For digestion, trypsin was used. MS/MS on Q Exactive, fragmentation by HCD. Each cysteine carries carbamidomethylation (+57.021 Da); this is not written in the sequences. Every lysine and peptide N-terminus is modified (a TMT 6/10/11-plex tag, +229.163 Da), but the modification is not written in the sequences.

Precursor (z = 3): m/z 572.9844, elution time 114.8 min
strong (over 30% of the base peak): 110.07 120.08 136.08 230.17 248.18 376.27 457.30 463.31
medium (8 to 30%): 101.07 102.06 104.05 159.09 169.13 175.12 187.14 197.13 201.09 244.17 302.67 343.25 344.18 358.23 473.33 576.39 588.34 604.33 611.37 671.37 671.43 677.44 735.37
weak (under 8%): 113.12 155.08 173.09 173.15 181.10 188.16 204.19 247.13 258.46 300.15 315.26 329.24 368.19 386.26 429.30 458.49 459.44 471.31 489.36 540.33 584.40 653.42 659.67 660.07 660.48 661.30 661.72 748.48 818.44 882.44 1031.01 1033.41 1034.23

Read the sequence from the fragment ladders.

The precursor ion at m/z 572.9844 carries charge 3+, so its neutral mass is 1715.931 Da.

y-ion ladder, read starting at the C-terminus, from H2O plus a proton (19.018):
y1 376.27: +357.25 = K(+229.16)
y2 463.31: +87.04 = S
y3 576.39: +113.08 = L/I
y4 677.44: +101.05 = T
y5 748.48: +71.04 = A
Taking the last y ion from MH+ leaves 968.46 = a stretch that the mass alone does not identify

b-ion series, N-terminus onward, starting at 1.007 (a proton):
b1 358.23: +357.22 = Q with the terminal +229.16
b2 457.30: +99.07 = V
b3 604.33: +147.03 = M(+15.99)
b4 735.37: +131.04 = M
b5 882.44: +147.07 = F

Given the precursor mass, the b ion at 882.44 and the y ion at 748.48 break bonds that are 87.03 apart: S

The sequence assigned to this spectrum is QVM[Oxidation]MFSATLSK, and its computed mass is 1715.936 Da. Telling L from I takes more than these masses.

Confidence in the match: very likely
Other contenders: QVMM[Oxidation]FSATLSK (long shot)
Identified fragments for the leading candidate: imm. Q 101.07, imm. M 104.05, imm. F 120.08, tag ion 230.17, b1+ 358.23, y1+ 376.27, a2+ 429.30, b2+ 457.30, y2+ 463.31, b3-CH4SO+ 540.33, y3+ 576.39, b3+ 604.33, b4-CH4SO+ 671.37, y4+ 677.44, b4+ 735.37, y5+ 748.48, b5-CH4SO+ 818.44, b5+ 882.44